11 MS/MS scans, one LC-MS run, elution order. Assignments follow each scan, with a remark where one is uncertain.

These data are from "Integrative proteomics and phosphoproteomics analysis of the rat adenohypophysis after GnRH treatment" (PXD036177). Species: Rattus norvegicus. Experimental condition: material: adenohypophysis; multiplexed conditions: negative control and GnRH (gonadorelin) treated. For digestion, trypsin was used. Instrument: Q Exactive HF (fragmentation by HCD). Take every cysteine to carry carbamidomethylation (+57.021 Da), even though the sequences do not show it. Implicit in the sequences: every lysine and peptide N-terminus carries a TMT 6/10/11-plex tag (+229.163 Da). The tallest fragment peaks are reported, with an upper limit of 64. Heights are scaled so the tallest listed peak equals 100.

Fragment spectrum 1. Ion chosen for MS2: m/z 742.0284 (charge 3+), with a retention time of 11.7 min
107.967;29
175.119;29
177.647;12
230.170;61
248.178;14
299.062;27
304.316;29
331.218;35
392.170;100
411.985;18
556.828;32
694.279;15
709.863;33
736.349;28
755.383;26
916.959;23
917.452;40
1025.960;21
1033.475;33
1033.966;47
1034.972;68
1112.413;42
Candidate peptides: {"THTGEKPYACNDCGR": "90%"}
Chemical formula: C86[13C]8H148N26[15N]2O30S2
Stretches of unproven order: H2-E5, P7-D12, C13-G14
Fragment assignments: 392.170: y3; 230.170: whole tag; 1112.413: y9; 331.218: b1; 556.828: b6++; 175.119: y1; 736.349: parent-NH3+++; 755.383: b5; 916.959: b12++

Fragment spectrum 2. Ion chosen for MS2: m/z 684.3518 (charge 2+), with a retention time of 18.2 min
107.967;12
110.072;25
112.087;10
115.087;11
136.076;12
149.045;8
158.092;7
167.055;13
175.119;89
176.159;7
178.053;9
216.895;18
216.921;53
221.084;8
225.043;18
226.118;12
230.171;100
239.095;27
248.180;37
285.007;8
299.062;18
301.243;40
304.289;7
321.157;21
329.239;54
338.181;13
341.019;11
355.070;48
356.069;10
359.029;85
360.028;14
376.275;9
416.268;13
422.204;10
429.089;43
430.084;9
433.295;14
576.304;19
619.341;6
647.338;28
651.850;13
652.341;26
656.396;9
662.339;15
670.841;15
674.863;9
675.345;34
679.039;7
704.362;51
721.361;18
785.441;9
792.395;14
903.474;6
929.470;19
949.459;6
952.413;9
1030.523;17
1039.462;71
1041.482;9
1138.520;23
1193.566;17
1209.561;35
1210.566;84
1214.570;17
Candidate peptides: {"VSCAGPQTYR": "99%"}
Chemical formula: C55[13C]4H95N16[15N]O18S
Stretches of unproven order: P6-Q7
Fragment assignments: 230.171: whole tag; 175.119: y1; 1039.462: y9; 329.239: b1; 704.362: b5; 301.243: a1; 675.345: parent-H2O++; 647.338: b4; 321.157: y2-NH3; 929.470: b7; 576.304: b3; 721.361: y6; 1030.523: b8; 1193.566: b9; 792.395: y7; 416.268: b2; 338.181: y2; 226.118: internal AGP; 136.076: Y immonium; 112.087: R-NH3 immonium; 422.204: y3-NH3; 952.413: y8; 158.092: y1-NH3; 619.341: a4

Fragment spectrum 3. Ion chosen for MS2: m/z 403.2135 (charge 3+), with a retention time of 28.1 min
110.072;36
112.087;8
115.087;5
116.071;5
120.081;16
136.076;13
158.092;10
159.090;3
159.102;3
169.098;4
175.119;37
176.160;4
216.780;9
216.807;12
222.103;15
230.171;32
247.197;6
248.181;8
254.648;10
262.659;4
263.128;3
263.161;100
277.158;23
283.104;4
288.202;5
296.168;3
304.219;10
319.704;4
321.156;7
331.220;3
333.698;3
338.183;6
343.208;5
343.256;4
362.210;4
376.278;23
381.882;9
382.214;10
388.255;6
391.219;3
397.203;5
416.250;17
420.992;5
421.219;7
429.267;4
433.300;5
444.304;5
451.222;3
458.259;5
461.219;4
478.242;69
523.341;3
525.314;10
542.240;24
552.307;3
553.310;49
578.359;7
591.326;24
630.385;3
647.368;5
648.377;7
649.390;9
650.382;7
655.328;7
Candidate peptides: {"WHLGM[+15.9949]YR": "99%"}
Chemical formula: C53[13C]4H83N14[15N]O12S
Stretches of unproven order: none
Fragment assignments: 478.242: y4-CH4SO; 553.310: b2; 175.119: y1; 110.072: H immonium; 230.171: whole tag; 591.326: y5-CH4SO; 542.240: y4; 277.158: b2++; 416.250: b1; 136.076: Y immonium; 382.214: parent-CH4SO+++ isotope; 158.092: y1-NH3; 525.314: a2; 381.882: parent-CH4SO+++; 112.087: R-NH3 immonium; 421.219: y3-CH4SO; 655.328: y5; 648.377: b3-H2O; 321.156: y2-NH3; 338.183: y2; 388.255: a1; 362.210: b4++; 159.090: W immonium; 333.698: b3++

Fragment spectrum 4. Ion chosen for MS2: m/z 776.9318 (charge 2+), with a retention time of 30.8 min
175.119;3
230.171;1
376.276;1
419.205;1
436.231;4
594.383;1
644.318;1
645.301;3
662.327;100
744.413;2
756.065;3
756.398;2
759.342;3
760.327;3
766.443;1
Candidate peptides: {"QYNVGPMASK": "60%"}
Fragment assignments: 744.413: y5-H2O; 230.171: whole tag; 376.276: y1

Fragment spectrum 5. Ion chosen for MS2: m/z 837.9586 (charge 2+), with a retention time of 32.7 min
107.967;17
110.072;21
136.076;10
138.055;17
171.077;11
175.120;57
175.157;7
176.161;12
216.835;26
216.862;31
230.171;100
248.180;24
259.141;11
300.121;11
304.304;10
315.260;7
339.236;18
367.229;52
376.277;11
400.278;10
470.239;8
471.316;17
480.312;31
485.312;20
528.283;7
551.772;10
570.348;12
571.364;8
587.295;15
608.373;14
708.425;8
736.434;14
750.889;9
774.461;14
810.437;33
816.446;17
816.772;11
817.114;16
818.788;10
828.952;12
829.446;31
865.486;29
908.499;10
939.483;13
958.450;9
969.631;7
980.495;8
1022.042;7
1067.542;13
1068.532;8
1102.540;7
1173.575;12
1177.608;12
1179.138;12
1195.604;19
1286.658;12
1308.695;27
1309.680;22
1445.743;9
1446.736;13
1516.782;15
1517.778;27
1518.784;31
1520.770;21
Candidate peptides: {"HLQSDEYALLTR": "99%"}
Chemical formula: C71[13C]4H120N19[15N]O23
Stretches of unproven order: L10-T11
Fragment assignments: 230.171: whole tag; 175.120: y1; 367.229: b1; 810.437: b5; 829.446: parent-NH3++; 480.312: b2; 865.486: y7; 1308.695: y11; 110.072: H immonium; 485.312: y4-NH3; 1195.604: y10; 339.236: a1; 587.295: b8++; 736.434: y6; 608.373: b3; 939.483: b6; 1067.542: y9; 1173.575: b8; 828.952: parent-H2O++; 1177.608: y10-H2O; 1286.658: b9; 259.141: y2-NH3; 551.772: b7++; 136.076: Y immonium; 750.889: b11++; 980.495: y8; 470.239: b6++; 1102.540: b7

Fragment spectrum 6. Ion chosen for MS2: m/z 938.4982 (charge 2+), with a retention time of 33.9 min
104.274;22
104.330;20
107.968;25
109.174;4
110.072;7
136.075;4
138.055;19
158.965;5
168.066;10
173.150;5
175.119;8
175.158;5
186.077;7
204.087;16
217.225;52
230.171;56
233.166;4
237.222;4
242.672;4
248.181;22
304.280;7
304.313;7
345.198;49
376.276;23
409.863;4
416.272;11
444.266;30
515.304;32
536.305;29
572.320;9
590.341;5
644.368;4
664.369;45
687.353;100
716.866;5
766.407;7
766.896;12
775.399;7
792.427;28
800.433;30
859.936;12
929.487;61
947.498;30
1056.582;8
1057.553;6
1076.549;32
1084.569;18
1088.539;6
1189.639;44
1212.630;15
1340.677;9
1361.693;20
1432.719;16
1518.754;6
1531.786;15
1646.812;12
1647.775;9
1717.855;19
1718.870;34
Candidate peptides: {"DVAGDIFHQQCK": "99%"}
Chemical formula: C76[13C]8H132N20[15N]2O24S
Stretches of unproven order: none
Fragment assignments: 687.353: b5; 929.487: y5; 230.171: whole tag; 345.198: b1; 664.369: y3; 1189.639: y7; 515.304: b3; 1076.549: y6; 444.266: b2; 947.498: b7; 800.433: b6; 536.305: y2; 792.427: y4; 376.276: y1; 1361.693: y9; 1084.569: b8; 1432.719: y10; 1212.630: b9; 1531.786: y11; 416.272: a2; 1340.677: b10; 572.320: b4; 766.407: y11++; 775.399: y4-NH3; 110.072: H immonium; 716.866: y10++

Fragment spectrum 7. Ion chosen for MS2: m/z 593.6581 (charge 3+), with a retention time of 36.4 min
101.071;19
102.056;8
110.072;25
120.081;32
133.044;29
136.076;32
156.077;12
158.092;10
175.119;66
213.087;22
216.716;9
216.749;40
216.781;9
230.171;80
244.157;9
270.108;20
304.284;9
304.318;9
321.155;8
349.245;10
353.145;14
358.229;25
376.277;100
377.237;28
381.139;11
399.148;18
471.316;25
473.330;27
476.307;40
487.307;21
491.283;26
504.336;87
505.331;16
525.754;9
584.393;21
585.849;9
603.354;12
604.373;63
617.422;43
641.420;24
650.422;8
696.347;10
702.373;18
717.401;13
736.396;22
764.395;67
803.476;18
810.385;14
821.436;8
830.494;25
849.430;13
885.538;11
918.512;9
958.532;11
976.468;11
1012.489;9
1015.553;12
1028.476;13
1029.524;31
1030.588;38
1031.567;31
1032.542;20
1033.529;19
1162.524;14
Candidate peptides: {"FVQCPDGELQK": "99%"}
Chemical formula: C73[13C]8H129N17[15N]2O23S
Stretches of unproven order: G7-E8
Fragment assignments: 376.277: y1; 504.336: y2; 230.171: whole tag; 764.395: b4; 604.373: b3; 617.422: y3; 476.307: b2; 120.081: F immonium; 133.044: C(cam) immonium; 377.237: b1; 736.396: a4; 487.307: y2-NH3; 270.108: internal PDG; 101.071: Q immonium; 399.148: internal PDGE; 803.476: y5; 1162.524: b8; 1015.553: y7; 976.468: b6; 349.245: a1; 244.157: y2-NH3++; 918.512: y6; 102.056: E immonium

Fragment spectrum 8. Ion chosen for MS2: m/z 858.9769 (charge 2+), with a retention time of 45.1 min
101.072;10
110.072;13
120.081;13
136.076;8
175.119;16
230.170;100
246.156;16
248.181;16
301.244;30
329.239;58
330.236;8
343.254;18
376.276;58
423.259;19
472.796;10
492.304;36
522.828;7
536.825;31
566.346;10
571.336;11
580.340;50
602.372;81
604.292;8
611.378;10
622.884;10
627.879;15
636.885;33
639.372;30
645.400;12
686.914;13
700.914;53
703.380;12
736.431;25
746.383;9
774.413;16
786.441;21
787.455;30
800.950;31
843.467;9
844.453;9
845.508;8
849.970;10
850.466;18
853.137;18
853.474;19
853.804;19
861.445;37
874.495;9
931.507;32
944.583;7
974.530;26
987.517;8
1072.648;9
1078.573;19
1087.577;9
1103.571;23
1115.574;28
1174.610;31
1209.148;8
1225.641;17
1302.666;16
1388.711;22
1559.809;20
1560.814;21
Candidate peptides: {"VYFFGSGQPEK": "99%"}
Chemical formula: C76[13C]8H123N15[15N]2O21
Stretches of unproven order: P9-E10
Fragment assignments: 230.170: whole tag; 602.372: y3; 376.276: y1; 329.239: b1; 492.304: b2; 931.507: y7; 639.372: b3; 787.455: y5; 301.244: a1; 1115.574: b8; 1388.711: y10; 786.441: b4; 1078.573: y8; 850.466: parent-NH3++; 1225.641: y9; 120.081: F immonium; 849.970: parent-H2O++; 611.378: a3; 101.072: Q immonium; 843.467: b5; 1087.577: a8; 987.517: b7; 136.076: Y immonium

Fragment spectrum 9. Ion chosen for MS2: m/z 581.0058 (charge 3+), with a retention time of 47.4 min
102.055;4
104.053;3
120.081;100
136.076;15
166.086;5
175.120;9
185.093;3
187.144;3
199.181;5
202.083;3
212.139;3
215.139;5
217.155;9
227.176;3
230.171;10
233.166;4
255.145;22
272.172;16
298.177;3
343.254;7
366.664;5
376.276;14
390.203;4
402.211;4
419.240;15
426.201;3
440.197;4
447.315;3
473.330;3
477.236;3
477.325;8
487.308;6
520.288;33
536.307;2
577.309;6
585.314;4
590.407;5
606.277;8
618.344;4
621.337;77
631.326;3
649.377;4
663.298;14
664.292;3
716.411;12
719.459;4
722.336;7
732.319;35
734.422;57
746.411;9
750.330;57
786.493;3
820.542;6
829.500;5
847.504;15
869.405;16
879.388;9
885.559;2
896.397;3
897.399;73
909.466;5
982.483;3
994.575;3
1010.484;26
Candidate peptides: {"SVAMQYLELTK": "90%"}
Chemical formula: C73[13C]8H135N15[15N]2O22S
Stretches of unproven order: S1-A3
Fragment assignments: 136.076: Y immonium; 376.276: y1; 230.171: whole tag; 746.411: b5; 477.325: y2; 487.308: b3; 590.407: y3; 909.466: b6; 719.459: y4; 618.344: b4; 102.055: E immonium; 104.053: M immonium

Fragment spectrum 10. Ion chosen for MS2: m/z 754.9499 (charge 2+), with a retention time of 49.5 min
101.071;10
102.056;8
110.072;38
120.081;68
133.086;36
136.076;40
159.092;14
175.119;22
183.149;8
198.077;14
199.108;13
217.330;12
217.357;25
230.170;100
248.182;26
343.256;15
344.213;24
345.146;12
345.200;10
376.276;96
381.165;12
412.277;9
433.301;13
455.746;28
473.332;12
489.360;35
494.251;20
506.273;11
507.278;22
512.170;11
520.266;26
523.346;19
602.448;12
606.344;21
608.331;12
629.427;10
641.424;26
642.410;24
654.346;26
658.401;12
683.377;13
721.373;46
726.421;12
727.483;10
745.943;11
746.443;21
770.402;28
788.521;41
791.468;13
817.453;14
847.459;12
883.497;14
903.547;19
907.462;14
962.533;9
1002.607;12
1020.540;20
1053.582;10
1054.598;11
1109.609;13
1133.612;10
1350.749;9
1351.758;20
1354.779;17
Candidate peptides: {"NYVDWILK": "99%"}
Chemical formula: C67[13C]8H115N13[15N]2O17
Stretches of unproven order: none
Fragment assignments: 230.170: whole tag; 376.276: y1; 721.373: b4; 788.521: y4; 136.076: Y immonium; 489.360: y2; 344.213: b1; 507.278: b2; 606.344: b3; 746.443: parent-NH3++; 1020.540: b6; 903.547: y5; 159.092: W immonium; 907.462: b5; 602.448: y3; 1002.607: y6; 745.943: parent-H2O++; 1133.612: b7

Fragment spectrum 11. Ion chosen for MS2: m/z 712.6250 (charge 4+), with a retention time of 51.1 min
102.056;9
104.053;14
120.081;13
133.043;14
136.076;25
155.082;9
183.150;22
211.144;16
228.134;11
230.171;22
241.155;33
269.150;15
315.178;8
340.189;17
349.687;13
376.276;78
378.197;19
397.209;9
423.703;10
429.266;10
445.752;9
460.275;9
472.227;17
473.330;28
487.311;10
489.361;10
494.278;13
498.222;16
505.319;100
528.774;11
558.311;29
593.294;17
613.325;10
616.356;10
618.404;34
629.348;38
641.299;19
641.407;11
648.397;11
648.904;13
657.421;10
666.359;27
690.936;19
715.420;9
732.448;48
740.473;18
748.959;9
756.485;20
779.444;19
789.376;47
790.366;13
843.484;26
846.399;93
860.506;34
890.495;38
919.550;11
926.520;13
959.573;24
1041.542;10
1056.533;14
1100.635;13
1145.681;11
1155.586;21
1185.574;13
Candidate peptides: {"AQEACGPLEMDSALSVVQNLEK": "99%"}
Chemical formula: C115[13C]8H205N29[15N]2O41S2
Stretches of unproven order: A1-Q2, P7-L8, M10-L14, S15-V16
Fragment assignments: 505.319: y2; 846.399: b6; 376.276: y1; 732.448: y4; 789.376: b5; 629.348: b4; 860.506: y5; 618.404: y3; 558.311: b3; 843.484: y5-NH3; 959.573: y6; 230.171: whole tag; 183.150: internal PL-CO; 340.189: internal PLE; 211.144: internal PL; 104.053: M immonium; 1056.533: b8; 133.043: C(cam) immonium; 1185.574: b9; 228.134: internal VQ; 1145.681: y8; 429.266: b2; 487.311: y2-H2O; 155.082: internal GP; 397.209: internal GPLE; 715.420: y4-NH3; 102.056: E immonium